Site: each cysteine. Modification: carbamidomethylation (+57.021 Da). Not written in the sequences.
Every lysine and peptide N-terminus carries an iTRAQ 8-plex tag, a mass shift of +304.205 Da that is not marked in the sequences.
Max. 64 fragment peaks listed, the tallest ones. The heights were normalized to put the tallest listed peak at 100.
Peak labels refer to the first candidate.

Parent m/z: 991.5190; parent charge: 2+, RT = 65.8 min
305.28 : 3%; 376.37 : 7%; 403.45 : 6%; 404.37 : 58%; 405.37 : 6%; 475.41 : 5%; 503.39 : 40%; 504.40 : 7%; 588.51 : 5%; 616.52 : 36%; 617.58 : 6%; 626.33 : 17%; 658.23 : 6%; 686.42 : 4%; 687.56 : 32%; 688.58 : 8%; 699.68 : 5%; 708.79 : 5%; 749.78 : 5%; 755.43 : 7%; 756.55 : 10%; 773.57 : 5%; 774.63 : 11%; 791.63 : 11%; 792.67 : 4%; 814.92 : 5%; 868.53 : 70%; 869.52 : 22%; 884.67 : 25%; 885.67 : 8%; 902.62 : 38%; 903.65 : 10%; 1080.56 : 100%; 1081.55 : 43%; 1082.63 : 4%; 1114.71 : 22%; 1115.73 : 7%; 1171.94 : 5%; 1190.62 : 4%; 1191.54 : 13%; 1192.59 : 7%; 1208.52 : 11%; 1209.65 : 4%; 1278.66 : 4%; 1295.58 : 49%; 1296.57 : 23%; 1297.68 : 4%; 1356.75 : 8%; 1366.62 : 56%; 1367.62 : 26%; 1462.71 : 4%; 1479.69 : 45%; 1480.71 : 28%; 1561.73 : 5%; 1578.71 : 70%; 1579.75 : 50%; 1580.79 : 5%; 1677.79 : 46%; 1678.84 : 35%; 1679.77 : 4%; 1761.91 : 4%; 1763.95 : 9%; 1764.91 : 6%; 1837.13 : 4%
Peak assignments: 626.33 is y5; 755.43 is y6; 868.53 is y7; 1080.56 is y9; 1208.52 is y10; 1295.58 is y11; 1366.62 is y12; 1479.69 is y13; 1578.71 is y14; 404.37 is b1; 503.39 is b2; 616.52 is b3; 687.56 is b4; 774.63 is b5; 902.62 is b6; 1114.71 is b8; 1356.75 is b10; 1190.62 is y10-H2O; 1191.54 is y10-NH3; 1278.66 is y11-NH3; 1462.71 is y13-NH3; 1561.73 is y14-NH3; 756.55 is b5-H2O; 884.67 is b6-H2O; 376.37 is a1; 475.41 is a2; 588.51 is a3; 405.37 is b1 13C; 504.40 is b2 13C; 617.58 is b3 13C; 688.58 is b4 13C; 869.52 is y7 13C; 903.65 is b6 13C; 1081.55 is y9 13C; 1115.73 is b8 13C; 1192.59 is y10-NH3 13C; 1209.65 is y10 13C; 1296.57 is y11 13C; 1367.62 is y12 13C; 1480.71 is y13 13C; 1579.75 is y14 13C
ID: VVLASQPDLECGFSR
Estimated confidence: high, 99%
Alternatives: nothing close
Calculated monoisotopic mass: 1981.0246 Da
Intensity explained: 84%
Bonds covered: 9 of 14
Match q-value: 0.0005
Source protein: Cleavage and polyadenylation specificity factor subunit 2 (Cpsf2, A0A0G2KA08)
Measured neutral mass: 1981.023 Da
Residues whose order the peaks leave open: P7-D8, C11-R15

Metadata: Sample species: Rattus rattus. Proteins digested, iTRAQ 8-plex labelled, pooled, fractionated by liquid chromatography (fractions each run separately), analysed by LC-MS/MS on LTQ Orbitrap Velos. The sample: material: INS-1E insulinoma cells; strain: INS-1E. Protein cleavage by trypsin. Spectra were recorded on LTQ Orbitrap Velos using CID fragmentation. Fragments were measured at unit resolution, so match them within 0.5 m/z.